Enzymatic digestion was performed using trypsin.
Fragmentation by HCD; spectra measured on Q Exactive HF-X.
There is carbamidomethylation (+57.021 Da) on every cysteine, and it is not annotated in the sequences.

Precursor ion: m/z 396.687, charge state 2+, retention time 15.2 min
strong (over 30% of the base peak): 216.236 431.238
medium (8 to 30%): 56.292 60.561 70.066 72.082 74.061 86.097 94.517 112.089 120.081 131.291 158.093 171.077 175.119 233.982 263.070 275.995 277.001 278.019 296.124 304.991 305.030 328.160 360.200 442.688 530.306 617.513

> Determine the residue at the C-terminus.
Arginine (R)

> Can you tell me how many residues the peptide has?
The peptide is 7 residues long.

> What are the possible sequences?
M[+15.9949]DVAQGR [98%]

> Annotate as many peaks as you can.
175.12	y1 +R
360.20	y3 +QG
431.24	y4 +A
530.31	y5 +V
263.07	b2 +M[+15.9949]D
158.09	y1-NH3
72.08	immonium V
112.09	immonium R-NH3

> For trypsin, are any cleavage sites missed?
Zero.

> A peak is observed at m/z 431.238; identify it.
m/z 431.238 is labelled y4, which refers to the last 4 residues (AQGR), charge 1+.

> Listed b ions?
b2.